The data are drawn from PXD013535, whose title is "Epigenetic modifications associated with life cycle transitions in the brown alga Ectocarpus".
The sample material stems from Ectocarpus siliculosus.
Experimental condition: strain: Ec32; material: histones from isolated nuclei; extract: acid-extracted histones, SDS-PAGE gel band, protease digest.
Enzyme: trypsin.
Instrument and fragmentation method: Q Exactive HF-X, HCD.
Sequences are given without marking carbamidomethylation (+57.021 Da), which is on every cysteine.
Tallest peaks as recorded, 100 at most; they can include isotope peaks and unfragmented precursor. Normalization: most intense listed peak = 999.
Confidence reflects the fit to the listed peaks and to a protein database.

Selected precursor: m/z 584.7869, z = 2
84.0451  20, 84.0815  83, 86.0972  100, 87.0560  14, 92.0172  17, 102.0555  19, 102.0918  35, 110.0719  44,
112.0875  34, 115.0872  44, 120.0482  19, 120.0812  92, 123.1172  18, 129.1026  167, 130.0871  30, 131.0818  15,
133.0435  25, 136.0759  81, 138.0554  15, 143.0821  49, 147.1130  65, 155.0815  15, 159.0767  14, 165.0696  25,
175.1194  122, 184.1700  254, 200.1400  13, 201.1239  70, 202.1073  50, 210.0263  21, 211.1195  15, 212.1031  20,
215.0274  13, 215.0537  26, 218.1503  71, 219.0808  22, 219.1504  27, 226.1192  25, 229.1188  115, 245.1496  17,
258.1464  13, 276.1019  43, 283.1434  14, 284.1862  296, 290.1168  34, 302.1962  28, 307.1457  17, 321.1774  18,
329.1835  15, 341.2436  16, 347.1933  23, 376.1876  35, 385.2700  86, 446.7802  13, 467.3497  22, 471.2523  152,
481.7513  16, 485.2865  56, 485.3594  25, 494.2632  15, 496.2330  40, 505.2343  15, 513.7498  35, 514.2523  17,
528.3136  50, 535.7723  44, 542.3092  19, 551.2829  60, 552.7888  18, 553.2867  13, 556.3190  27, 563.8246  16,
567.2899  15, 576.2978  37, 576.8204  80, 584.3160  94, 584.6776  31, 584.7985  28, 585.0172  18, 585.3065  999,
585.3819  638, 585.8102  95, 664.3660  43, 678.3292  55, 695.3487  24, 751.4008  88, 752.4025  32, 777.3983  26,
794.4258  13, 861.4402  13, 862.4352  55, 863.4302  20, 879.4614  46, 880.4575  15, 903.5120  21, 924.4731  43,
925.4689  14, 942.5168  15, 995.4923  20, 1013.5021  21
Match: AAM(ox)QSLGFEAK
Posterior probability: 99%
Monoisotopic mass: 1167.5594 Da
Precursor error: -0.1 ppm
Bonds covered: 9 of 10
Taxon: Ectocarpus siliculosus
Neutral mass: 1167.559 Da
Fragment ions: y1 (147.1130), y2 (218.1503), y3 (347.1933), y4 (494.2632), y5 (551.2829), y6 (664.3660), y7 (751.4008), y8 (879.4614), y9^2+ (513.7498), b2 (143.0821), b3 (290.1168), y1-H2O (129.1026), y1-NH3 (130.0871), y2-H2O (200.1400), y2-NH3 (201.1239), y3-H2O (329.1835), y8-H2O (861.4402), y8-NH3 (862.4352), y9-CH4SO^2+ (481.7513), y9-NH3^2+ (505.2343), b3-CH4SO (226.1192), a2 (115.0872), prec-CH4SO^2+ (552.7888), int(SLG) (258.1464), Imm-E-H2O (84.0451), Imm-K-NH3 (84.0815), Imm-L/I (86.0972), Imm-E (102.0555), Imm-F (120.0812), y9^2+ 13C (514.2523), prec-CH4SO^2+ 13C (553.2867), y7 13C (752.4025), y8 13C (880.4575)